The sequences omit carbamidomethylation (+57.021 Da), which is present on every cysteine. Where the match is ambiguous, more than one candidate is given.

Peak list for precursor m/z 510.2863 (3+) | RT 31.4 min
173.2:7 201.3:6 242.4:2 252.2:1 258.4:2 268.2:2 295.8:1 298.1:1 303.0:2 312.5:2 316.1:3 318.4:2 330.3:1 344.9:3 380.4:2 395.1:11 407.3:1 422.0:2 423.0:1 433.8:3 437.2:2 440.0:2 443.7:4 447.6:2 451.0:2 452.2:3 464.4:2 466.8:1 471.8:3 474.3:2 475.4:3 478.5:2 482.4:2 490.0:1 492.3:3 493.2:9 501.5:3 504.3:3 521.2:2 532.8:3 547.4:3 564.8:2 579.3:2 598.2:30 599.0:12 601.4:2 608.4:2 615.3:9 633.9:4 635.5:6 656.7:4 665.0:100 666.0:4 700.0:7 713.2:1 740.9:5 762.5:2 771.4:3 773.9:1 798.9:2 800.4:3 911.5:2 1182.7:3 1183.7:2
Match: SIVTSGIYERYLK
Confidence: 99%
Next best: none close
Theoretical neutral mass: 1527.8297 Da
Error: +4.8 ppm
Backbone bonds with an ion: 5 of 12
Protein match: FAD:protein FMN transferase (apbE1, F9UMN9)
Position in protein: 285-297
Taxon: Lactiplantibacillus plantarum
Stretches of unproven order: S1-I2, S5-G6, I7-Y11, L12-K13
What each peak is: 173.2 (a2) | 201.3 (b2) | 493.2 (y7++) | 564.8 (y9++) | 615.3 (y10++) | 635.5 (b11++) | 665.0 (y11++)

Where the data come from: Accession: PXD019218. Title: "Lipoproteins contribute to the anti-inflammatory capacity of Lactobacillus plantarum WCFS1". The biological material was derived from Lactiplantibacillus plantarum WCFS1. Conditions of this sample: strain: WCFS1; material: culture supernatant proteins; medium: chemically defined medium; extract: TCA precipitation, SDS-PAGE gel slices; genotype: lgt deletion mutant; fraction: gel slice 5. The peptides result from digestion with trypsin. Instrument = LTQ Orbitrap; fragmentation = CID. Low-resolution MS/MS; allow 0.5 m/z on fragment masses.